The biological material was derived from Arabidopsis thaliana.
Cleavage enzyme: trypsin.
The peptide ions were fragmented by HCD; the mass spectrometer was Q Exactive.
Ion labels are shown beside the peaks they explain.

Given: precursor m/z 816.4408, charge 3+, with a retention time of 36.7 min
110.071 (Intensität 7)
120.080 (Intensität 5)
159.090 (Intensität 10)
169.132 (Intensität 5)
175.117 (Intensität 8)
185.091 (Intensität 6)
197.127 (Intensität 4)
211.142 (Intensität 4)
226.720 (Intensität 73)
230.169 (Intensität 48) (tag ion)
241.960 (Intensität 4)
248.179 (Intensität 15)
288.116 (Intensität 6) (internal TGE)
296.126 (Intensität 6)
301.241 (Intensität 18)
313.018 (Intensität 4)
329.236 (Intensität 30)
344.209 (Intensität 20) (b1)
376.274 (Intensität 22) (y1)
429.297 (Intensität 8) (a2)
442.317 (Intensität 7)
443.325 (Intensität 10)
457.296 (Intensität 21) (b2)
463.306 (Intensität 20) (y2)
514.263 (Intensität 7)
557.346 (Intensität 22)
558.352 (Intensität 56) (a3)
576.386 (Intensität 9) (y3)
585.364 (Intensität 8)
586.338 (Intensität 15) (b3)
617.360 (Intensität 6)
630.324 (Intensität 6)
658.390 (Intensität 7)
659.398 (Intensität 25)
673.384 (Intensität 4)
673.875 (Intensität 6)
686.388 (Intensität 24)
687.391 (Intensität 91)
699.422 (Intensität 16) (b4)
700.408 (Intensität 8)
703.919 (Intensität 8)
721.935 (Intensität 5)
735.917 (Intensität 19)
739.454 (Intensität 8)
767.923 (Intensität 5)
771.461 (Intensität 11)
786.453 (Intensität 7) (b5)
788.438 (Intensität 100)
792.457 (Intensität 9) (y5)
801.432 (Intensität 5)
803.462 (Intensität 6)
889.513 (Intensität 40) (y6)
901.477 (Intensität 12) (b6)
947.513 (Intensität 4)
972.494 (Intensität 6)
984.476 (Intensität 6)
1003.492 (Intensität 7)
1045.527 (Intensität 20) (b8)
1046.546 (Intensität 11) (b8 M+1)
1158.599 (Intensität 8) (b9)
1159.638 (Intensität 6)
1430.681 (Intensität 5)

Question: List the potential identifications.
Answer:
1) (+229.16)-NLEISDSGLTGEIPSEISK(+229.16) 99%

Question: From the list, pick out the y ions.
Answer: y1, y2, y3, y5 and y6.

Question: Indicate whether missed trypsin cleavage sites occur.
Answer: None present.

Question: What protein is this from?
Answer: Receptor-like protein kinase 7 (RLK7, F4I2N7), residues 223 to 241; the same sequence is also encoded elsewhere (other genes: 3).

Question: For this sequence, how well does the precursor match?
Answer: Theoretical m/z 816.4476; mass error -8.3 ppm.